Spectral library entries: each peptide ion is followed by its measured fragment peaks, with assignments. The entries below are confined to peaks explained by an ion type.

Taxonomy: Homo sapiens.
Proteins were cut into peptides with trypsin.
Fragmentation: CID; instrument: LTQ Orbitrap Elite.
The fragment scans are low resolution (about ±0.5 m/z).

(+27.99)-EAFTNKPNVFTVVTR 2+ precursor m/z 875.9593
375.2 36 y3
376.3 49 b3
459.2 55 b4-H2O
474.2 36 y4
477.2 60 b4
575.4 50 y5
688.5 46 y12++
701.5 27 b6-H2O
702.4 36 b6-NH3
722.5 110 y6
723.4 45 y6 iso1
797.9 210 y14++
821.7 28 y7
935.6 28 y8
1032.7 999 y9
1033.7 565 y9 iso1
1160.7 66 y10
1161.8 44 y10 iso1
1274.8 66 y11
1275.8 39 y11 iso1
1375.8 24 y12
Conf.: strong